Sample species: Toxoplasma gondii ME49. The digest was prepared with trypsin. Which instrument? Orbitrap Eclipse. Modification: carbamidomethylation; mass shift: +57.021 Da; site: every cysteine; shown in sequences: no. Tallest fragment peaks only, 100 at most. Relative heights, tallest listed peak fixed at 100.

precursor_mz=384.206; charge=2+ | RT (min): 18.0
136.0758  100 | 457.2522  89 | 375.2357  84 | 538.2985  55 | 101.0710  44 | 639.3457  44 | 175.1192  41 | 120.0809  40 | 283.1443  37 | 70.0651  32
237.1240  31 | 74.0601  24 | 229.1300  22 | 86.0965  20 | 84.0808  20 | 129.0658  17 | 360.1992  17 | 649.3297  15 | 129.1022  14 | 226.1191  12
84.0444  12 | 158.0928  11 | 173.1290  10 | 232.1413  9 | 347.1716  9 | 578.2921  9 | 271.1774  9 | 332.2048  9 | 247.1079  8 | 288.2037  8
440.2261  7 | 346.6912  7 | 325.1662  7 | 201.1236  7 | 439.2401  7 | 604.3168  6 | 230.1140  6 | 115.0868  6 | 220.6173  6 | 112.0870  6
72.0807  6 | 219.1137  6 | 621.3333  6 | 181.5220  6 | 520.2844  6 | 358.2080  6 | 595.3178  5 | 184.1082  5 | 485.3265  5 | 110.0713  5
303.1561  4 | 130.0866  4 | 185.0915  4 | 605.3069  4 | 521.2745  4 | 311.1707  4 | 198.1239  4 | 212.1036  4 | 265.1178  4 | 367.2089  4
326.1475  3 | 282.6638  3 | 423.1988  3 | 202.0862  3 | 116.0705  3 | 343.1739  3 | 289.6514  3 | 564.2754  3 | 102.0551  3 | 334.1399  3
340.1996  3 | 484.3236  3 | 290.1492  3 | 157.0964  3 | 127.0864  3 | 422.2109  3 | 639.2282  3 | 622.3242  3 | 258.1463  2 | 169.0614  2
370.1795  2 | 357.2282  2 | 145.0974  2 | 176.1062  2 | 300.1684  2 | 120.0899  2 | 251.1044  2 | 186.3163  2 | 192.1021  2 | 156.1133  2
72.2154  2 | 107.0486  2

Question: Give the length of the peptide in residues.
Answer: The peptide is 7 residues long.

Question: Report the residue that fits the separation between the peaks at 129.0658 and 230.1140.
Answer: The residue matching the gap of 101.0482 is threonine (T), residue mass 101.0477.

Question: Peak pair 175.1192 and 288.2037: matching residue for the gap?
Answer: Subtraction gives 113.0845, which matches the residue mass of leucine or isoleucine (L/I) (113.0841).

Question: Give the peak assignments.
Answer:
175.1192 → y1
288.2037 → y2
375.2357 → y3
538.2985 → y4
639.3457 → y5
129.0658 → b2
230.1140 → b3
158.0928 → y1-NH3
271.1774 → y2-NH3
357.2282 → y3-H2O
358.2080 → y3-NH3
520.2844 → y4-H2O
521.2745 → y4-NH3
621.3333 → y5-H2O
622.3242 → y5-NH3
311.1707 → y5-H2O^2
346.6912 → y6-H2O^2
212.1036 → b3-H2O
101.0710 → a2
173.1290 → internal-SL-CO
201.1236 → internal-SL
237.1240 → internal-TY-CO
247.1079 → internal-TY-H2O
251.1044 → internal-YS
265.1178 → internal-TY
74.0601 → imm. T
86.0965 → imm. L/I
112.0870 → imm. R-NH3
136.0758 → imm. Y

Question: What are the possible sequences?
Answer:
  GATYSLR (prob. 0.99)